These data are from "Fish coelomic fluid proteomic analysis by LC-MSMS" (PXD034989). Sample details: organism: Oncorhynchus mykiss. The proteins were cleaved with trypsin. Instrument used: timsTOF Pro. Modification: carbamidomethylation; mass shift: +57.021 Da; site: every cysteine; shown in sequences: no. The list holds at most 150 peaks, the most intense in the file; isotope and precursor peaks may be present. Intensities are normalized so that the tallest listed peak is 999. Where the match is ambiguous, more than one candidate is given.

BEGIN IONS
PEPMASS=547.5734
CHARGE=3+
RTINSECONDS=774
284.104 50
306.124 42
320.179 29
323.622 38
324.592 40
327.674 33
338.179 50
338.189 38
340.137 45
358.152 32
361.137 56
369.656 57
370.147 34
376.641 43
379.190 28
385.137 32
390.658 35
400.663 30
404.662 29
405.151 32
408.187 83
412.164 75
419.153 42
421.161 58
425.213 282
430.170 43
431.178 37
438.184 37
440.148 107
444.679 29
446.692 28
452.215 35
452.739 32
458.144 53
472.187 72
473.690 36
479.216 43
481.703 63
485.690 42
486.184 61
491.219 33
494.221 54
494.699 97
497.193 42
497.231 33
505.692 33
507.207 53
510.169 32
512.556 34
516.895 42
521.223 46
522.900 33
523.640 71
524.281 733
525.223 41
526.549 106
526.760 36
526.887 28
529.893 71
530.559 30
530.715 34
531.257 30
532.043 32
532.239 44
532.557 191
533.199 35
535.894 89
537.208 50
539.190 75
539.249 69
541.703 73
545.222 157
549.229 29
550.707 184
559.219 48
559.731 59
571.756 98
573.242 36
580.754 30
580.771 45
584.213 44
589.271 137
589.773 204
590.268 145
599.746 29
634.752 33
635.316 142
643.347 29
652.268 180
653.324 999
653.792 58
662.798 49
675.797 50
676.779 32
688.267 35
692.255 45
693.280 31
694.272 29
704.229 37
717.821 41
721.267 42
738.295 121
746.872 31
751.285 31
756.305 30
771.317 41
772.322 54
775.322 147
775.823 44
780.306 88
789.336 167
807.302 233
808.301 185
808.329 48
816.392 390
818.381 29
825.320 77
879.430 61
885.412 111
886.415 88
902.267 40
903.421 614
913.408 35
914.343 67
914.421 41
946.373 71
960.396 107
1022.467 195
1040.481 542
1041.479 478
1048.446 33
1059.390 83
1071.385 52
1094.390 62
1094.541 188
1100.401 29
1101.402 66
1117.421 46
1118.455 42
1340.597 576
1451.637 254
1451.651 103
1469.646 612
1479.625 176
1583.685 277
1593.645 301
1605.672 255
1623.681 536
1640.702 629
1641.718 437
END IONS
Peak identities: 338.18 -> y(2), 361.14 -> b(6)-NH3^2, 369.66 -> b(6)^2, 408.19 -> y(3)-NH3, 412.16 -> int(EYH-H2O), 425.21 -> y(3), 430.17 -> int(EYH), 452.22 -> y(7)^2, 479.22 -> int(SYEV), 485.69 -> b(8)-H2O^2, 486.18 -> b(8)-NH3^2, 494.70 -> b(8)^2, 524.28 -> y(4), 525.22 -> int(YHHS), 550.71 -> b(9)-NH3^2, 559.22 -> b(9)^2, 580.75 -> y(9)-NH3^2, 584.21 -> b(5)-NH3, 589.27 -> y(9)^2, 599.75 -> b(10)-H2O^2, 635.32 -> y(5)-H2O, 652.27 -> b(11)^2, 653.32 -> y(5), 721.27 -> b(6)-NH3, 738.30 -> b(6), 816.39 -> y(6), 825.32 -> b(7), 885.41 -> y(7)-H2O, 886.42 -> y(7)-H2O 13C, 903.42 -> y(7), 1022.47 -> y(8)-H2O, 1040.48 -> y(8), 1041.48 -> y(8) 13C, 1100.40 -> b(9)-NH3, 1117.42 -> b(9), 1340.60 -> y(10), 1451.64 -> y(11)-H2O, 1469.65 -> y(11), 1583.69 -> y(12), 1640.70 -> precursor, 1641.72 -> precursor 13C
Likeliest peptide: GNEYHHSYEVSYR
Estimated confidence: 99%
Mods: none
Precursor mass error: -1.9 ppm
Intensity explained: 55%
Bond coverage: 11 of 12
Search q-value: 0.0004
Protein match: Alpha-2-macroglobulin-like (LOC118936592, A0A8C7WD40)
Location: 706-718
Measured neutral mass: 1639.698 Da
Order not shown by the fragments: Y12-R13